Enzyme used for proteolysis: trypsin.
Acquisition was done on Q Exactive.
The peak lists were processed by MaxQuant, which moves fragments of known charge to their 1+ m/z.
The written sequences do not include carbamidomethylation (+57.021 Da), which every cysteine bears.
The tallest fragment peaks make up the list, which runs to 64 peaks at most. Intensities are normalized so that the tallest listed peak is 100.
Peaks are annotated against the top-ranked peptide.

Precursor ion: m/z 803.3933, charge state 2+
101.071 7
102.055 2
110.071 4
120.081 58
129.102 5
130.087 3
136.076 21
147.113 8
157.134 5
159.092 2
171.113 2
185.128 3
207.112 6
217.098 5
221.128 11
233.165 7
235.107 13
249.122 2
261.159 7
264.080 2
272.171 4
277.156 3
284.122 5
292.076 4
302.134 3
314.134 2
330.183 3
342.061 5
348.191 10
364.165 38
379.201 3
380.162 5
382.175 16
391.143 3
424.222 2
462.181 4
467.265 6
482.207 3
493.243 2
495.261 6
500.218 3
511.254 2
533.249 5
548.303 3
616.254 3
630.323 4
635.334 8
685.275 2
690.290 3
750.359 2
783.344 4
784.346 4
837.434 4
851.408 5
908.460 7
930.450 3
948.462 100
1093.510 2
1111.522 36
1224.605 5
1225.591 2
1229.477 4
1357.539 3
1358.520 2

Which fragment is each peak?
* 101.071 = imm Q
* 120.081 = imm F
* 129.102 = y1-H2O
* 130.087 = y1-NH3
* 136.076 = imm Y
* 147.113 = y1
* 207.112 = a2
* 217.098 = b2-H2O
* 233.165 = internal FL-CO
* 235.107 = b2
* 261.159 = internal FL
* 277.156 = internal LY
* 314.134 = internal PTD
* 330.183 = internal SFL-H2O
* 348.191 = internal SFL
* 364.165 = b3-H2O
* 382.175 = b3
* 391.143 = internal TDSS
* 424.222 = internal FLY
* 467.265 = a4
* 495.261 = b4
* 511.254 = internal SFLY
* 548.303 = y5
* 616.254 = internal PTDSSQ
* 635.334 = y6
* 750.359 = y7
* 851.408 = y8
* 930.450 = y9-H2O
* 948.462 = y9
* 1093.510 = y10-H2O
* 1111.522 = y10
* 1224.605 = y11

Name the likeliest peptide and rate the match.
FSFLYPTDSSQSVK
Certainty: 0.99
Alternatives: nothing close

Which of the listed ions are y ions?
y1, y5, y6, y7, y8, y9, y10 and y11.